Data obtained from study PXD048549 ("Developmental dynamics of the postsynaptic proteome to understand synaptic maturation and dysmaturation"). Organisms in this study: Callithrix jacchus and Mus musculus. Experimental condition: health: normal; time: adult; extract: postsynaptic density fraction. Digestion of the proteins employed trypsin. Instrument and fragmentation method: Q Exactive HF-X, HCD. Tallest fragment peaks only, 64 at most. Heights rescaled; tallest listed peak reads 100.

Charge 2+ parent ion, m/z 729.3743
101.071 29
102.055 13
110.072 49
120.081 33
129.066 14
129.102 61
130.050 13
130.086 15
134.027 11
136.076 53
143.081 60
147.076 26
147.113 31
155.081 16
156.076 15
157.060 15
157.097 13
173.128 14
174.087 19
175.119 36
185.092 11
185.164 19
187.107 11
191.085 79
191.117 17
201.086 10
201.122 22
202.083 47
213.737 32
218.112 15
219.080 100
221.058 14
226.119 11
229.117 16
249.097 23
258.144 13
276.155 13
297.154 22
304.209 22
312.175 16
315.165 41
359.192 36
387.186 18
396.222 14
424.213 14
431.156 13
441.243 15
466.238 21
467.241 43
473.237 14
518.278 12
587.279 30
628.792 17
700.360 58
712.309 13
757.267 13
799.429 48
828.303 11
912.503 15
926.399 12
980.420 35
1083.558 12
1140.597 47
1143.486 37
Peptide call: SMVGGNLVINNPDK
Certainty: firm
Modifications: none
Chemical formula: C61H104N18O21S
Error: -0.3 ppm
Explained intensity: 33%
Cleavages seen: 9 of 13
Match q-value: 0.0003
Observed mass: 1456.734 Da
Order taken from the database: S1-M2, G4-N6, P12-D13
Explained peaks:
b2: 219.080
a2: 191.085
y1-H2O: 129.102
y6: 700.360
y7: 799.429
y11: 1140.597
y3: 359.192
y1: 147.113
y5: 587.279
int(VINN): 441.243
y8: 912.503
y1-NH3: 130.086
y4: 473.237